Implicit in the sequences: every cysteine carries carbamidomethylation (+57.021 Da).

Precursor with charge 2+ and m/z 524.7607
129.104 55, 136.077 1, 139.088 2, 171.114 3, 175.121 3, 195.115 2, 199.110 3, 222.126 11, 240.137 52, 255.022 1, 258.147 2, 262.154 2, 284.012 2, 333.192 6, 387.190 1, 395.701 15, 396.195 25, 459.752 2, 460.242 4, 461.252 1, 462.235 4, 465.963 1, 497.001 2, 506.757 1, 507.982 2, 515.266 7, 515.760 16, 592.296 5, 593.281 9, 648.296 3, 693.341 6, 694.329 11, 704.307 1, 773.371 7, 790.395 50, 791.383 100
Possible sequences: {"EKPTMQ(deam)ASR": "99%"}
PTMs: deamidation on Q6 | Molecular formula: C42H73N13O16S | Bond coverage: 8 of 8 | Source protein: Ras-related protein Rab-31 (RAB31, Q13636) | Residues: 184-192 | Organism: Homo sapiens | Measured neutral mass: 1047.507 Da | Order taken from the database: none
Peaks accounted for: 171.114 internal-PT-CO, 175.121 y1, 199.110 internal-PT, 240.137 b2-H2O, 258.147 b2, 262.154 y2, 333.192 y3, 387.190 y7-H2O^2+, 396.195 y7^2+, 460.242 y8^2+, 462.235 y4, 515.760 precursor-H2O^2+, 593.281 y5, 694.329 y6, 773.371 y7-H2O, 791.383 y7

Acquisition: The sample derives from Homo sapiens. Fragmentation mode: HCD.